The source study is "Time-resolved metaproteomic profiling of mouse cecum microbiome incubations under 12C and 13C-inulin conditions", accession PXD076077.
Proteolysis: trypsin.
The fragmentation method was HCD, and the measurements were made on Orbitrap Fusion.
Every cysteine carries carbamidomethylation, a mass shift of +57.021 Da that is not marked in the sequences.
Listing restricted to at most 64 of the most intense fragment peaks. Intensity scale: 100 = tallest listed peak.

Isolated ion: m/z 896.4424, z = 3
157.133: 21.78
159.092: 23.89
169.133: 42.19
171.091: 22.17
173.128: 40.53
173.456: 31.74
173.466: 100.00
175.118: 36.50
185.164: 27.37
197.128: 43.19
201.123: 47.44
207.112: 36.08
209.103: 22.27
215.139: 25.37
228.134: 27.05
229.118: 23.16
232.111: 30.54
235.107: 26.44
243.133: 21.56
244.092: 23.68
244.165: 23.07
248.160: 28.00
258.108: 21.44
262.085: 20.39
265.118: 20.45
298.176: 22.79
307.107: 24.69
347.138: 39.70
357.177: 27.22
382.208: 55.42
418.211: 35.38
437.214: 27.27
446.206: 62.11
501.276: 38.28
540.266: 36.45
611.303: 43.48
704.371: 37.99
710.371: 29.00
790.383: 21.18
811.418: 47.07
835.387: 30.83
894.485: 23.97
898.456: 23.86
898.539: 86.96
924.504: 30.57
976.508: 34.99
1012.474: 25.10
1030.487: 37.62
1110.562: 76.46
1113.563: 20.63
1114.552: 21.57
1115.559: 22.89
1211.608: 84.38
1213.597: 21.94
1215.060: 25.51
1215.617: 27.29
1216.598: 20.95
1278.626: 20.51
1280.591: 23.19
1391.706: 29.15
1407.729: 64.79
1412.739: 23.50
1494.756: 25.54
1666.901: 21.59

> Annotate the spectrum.
248.160  y2
540.266  y4
611.303  y5
710.371  y6
811.418  y7
924.504  y8
1110.562  y10
1211.608  y11
1407.729  y13
704.371  y13 2+
1494.756  y14
347.138  b4
446.206  b5
1030.487  b11
1280.591  b13
382.208  b5-CH4SO
1012.474  b11-H2O
418.211  a5
298.176  internal PVT

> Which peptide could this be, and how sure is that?
GAAM(ox)VPSEGTIYSPVTGEITVAYETK 99%

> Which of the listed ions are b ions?
b4, b5, b11 and b13.